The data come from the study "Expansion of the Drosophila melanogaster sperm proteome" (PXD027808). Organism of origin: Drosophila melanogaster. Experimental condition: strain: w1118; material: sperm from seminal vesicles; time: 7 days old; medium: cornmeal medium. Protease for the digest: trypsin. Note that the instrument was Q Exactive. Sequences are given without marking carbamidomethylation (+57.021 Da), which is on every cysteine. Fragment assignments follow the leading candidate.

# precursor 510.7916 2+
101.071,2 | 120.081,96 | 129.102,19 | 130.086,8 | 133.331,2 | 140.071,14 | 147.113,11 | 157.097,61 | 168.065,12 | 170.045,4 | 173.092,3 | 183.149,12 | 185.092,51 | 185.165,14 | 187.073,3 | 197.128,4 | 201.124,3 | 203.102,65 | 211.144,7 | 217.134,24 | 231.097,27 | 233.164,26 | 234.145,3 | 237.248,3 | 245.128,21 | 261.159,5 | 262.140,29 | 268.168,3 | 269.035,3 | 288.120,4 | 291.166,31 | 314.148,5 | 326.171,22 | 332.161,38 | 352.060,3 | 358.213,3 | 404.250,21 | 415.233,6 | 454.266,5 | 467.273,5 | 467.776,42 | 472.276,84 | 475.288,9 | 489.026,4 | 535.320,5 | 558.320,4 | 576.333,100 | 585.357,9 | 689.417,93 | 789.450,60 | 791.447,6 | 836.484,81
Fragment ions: {"576.33": "y6", "120.08": "imm F", "689.42": "y7", "836.48": "y8", "157.10": "a2", "185.09": "b2", "332.16": "b3", "291.17": "y3", "233.16": "internal FI-CO", "217.13": "internal PF-CO", "404.25": "y4", "245.13": "internal PF", "129.10": "y1-H2O", "147.11": "y1", "475.29": "y5", "130.09": "y1-NH3", "261.16": "internal FI", "467.27": "y9++", "314.15": "b3-H2O", "558.32": "y6-H2O", "173.09": "internal TA", "358.21": "internal PFI", "234.15": "y2"}
Peptide: SPFITALGSK
How sure: 0.99
Alternative assignments: -
PTMs: none; Chemical formula: C47H77N11O14; Calculated mass: 1019.5651 Da; Precursor error: +3.4 ppm; Intensity explained: 61%; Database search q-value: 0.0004; From protein: Dynein, axonemal, heavy chain 3, isoform D (Dnah3, Q9VZ77); Species: Drosophila melanogaster; Neutral mass: 1019.569 Da